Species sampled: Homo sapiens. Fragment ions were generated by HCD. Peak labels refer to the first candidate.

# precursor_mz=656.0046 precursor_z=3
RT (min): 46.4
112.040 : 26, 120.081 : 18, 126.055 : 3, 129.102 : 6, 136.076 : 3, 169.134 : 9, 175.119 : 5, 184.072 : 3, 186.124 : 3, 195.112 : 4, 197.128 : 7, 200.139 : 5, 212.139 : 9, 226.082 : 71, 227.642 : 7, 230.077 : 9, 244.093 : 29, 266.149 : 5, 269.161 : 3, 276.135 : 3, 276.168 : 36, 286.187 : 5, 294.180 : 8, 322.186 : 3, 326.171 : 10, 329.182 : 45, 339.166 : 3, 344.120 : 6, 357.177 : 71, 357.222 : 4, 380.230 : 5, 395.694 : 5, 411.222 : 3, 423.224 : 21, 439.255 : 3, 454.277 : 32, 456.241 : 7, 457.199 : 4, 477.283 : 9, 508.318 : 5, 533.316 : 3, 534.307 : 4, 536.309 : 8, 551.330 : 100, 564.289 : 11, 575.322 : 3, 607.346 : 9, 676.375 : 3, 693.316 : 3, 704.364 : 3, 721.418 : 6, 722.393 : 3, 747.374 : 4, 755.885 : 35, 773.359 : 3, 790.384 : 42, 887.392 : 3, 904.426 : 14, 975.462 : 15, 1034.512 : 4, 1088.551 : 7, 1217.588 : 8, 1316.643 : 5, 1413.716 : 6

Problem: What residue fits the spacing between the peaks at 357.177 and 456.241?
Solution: The separation is 99.064, consistent with valine (V) at residue mass 99.068.

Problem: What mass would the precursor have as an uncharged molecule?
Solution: 1964.992 Da, found by subtracting 1.00728 from the m/z and multiplying the difference by 3.

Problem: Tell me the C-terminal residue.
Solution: That is arginine (R).

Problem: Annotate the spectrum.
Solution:
* 357.177 = b3
* 226.082 = b2-H2O
* 329.182 = a3
* 790.384 = y6
* 755.885 = y13 2+
* 244.093 = b2
* 423.224 = int(PPVE)
* 120.081 = imm. F
* 975.462 = y8
* 904.426 = y7
* 564.289 = y4
* 326.171 = int(PVE)
* 607.346 = int(PPVELA)
* 169.134 = int(VP-CO)
* 536.309 = int(PPVEL)
* 1217.588 = y10
* 294.180 = int(VPP)
* 197.128 = int(VP)
* 456.241 = b4
* 1088.551 = y9
* 1413.716 = y12
* 175.119 = y1
* 395.694 = y6 2+
* 747.374 = y13-NH3 2+
* 195.112 = int(PP)
* 887.392 = y7-NH3
* 276.135 = int(QF)
* 322.186 = y2
* 773.359 = y6-NH3
* 439.255 = int(PVEL)
* 339.166 = b3-H2O

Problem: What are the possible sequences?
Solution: (ac)-SNLVPPVELANPENQFR - confident, 99%

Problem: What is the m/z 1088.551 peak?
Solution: Peak at m/z 1088.551, assigned y9: the last 9 residues (LANPENQFR), charge 1+.